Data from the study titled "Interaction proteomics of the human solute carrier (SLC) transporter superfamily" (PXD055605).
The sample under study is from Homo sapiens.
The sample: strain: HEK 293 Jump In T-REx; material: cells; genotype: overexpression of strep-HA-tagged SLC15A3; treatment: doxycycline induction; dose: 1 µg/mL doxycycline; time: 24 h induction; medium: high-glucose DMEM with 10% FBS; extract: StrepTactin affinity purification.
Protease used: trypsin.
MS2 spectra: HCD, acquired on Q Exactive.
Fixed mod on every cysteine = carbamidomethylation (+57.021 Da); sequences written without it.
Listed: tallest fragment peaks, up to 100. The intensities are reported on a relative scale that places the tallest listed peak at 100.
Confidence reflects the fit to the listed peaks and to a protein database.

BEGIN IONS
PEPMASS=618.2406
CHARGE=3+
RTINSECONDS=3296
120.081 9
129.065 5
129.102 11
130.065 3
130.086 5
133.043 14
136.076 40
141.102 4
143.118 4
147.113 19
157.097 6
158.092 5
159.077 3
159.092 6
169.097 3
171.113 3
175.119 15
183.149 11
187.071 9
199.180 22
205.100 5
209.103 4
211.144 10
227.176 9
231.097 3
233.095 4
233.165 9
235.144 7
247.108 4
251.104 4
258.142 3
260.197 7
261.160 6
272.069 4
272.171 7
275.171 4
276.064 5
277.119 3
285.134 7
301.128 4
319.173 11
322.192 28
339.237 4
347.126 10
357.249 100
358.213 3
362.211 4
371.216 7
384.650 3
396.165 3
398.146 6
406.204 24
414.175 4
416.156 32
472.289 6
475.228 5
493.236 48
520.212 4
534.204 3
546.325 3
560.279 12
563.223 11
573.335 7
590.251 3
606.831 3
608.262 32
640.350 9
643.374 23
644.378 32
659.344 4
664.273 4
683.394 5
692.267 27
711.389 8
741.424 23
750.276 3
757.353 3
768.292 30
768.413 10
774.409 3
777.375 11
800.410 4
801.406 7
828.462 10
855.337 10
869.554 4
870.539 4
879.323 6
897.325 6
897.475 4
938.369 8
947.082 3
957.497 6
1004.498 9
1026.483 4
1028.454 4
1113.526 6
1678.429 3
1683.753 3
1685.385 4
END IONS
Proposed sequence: DYHFEYTECDSSGSR
Probability correct: 99%
Other possibilities: -
PTMs: only the fixed ones; Chemical formula: C77H105N21O31S; Calculated mass: 1851.7006 Da; Intensity explained: 37%; Backbone bonds with an ion: 10 of 14; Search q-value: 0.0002; Precursor neutral mass: 1851.700 Da; Order not shown by the fragments: D1-H3, T7-E8, G13-S14
Identified fragments: y1 at 175.119 | y3 at 319.173 | y4 at 406.204 | y5 at 493.236 | y6 at 608.262 | y7 at 768.292 | y7^2 at 384.650 | b3 at 416.156 | b4 at 563.223 | b5 at 692.267 | b6 at 855.337 | y1-NH3 at 158.092 | y5-H2O at 475.228 | y6-H2O at 590.251 | y7-H2O at 750.276 | y8-H2O at 879.323 | b3-H2O at 398.146 | b7-H2O at 938.369 | b8-H2O^2 at 534.204 | a2 at 251.104 | a5 at 664.273 | internal-HFE-H2O at 396.165 | internal-HFE at 414.175 | F immonium at 120.081 | C(cam) immonium at 133.043 | Y immonium at 136.076
Looks chimeric with: RGLGAGAGAGEESPATSLPR (3+, m/z 618.65): y2 at 272.171 | y4 at 472.289 | y5 at 573.335 | b8 at 640.350 | b9 at 711.389 | y7 at 741.424 | b10 at 768.413 | y8 at 828.462 | y9 at 957.497 | b13 at 1113.526